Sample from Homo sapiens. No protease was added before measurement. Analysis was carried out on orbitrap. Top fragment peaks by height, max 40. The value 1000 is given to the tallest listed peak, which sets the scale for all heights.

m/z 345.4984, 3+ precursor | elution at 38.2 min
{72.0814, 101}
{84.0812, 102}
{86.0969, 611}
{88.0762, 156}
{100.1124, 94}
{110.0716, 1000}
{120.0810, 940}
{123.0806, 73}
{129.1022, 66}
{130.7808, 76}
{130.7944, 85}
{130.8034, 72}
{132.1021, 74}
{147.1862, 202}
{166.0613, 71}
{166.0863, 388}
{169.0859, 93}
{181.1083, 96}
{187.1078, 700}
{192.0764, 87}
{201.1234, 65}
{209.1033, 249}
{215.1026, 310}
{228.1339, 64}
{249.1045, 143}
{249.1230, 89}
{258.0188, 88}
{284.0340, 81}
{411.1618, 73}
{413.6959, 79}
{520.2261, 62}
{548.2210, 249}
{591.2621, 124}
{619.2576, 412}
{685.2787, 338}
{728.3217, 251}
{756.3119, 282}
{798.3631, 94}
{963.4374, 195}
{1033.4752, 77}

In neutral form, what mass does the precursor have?
The neutral mass is 1033.473 Da, from (m/z − 1.00728) × 3.

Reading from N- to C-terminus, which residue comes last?
Phenylalanine, i.e. F.

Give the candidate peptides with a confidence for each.
AHSGEHHLF
Posterior probability: 99%
Other possibilities: n/a

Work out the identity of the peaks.
L/I immonium (86.10), H immonium (110.07), F immonium (120.08), y1 (166.09), a2 (181.11), b2 (209.10), HSGE internal (411.16), y7^2+ (413.70), a6 (591.26), b6 (619.26), a7 (728.32), b7 (756.31), y8 (963.44)

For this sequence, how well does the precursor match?
Error in ppm: +0.4 (calculated m/z 345.4983).

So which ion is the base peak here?
The identity of the m/z 110.0716 peak is H immonium: the immonium ion of histidine.